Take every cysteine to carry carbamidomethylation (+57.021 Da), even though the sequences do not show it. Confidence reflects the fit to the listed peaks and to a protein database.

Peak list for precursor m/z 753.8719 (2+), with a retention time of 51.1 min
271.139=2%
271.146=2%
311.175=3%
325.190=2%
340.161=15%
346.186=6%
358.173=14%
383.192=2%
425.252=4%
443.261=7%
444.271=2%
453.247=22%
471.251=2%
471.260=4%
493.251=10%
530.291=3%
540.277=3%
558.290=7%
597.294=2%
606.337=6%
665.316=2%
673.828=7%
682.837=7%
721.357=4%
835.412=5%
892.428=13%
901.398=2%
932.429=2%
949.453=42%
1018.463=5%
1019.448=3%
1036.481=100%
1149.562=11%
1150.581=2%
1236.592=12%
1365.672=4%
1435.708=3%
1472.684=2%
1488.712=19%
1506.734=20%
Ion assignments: b3 = 271.139; b4-18 = 340.161; y3 = 346.186; b4 = 358.173; a5 = 443.261; b5-18 = 453.247; b5 = 471.260; y4 = 493.251; a6 = 530.291; b6-18 = 540.277; b6 = 558.290; b7-18 = 597.294; y5 = 606.337; y13-18(2+) = 673.828; y13(2+) = 682.837; y6 = 721.357; y7 = 835.412; y8 = 892.428; b10 = 901.398; y9-17 = 932.429; y9 = 949.453; y10-18 = 1018.463; y10-17 = 1019.448; y10 = 1036.481; y11 = 1149.562; y12 = 1236.592; y14 = 1435.708; p = 1506.734
Best candidate: AAQSISGGNDLFNGR - firm, 99%
Modified residues: none
Error: +4.6 ppm
Backbone bonds with an ion: 12 of 14
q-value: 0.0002
Precursor neutral mass: 1505.729 Da
Residues the ladder does not order: N13-R15

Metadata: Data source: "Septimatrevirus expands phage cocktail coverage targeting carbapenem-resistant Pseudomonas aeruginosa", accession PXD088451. For digestion, trypsin was used. The experiment used timsTOF HT as its mass spectrometer.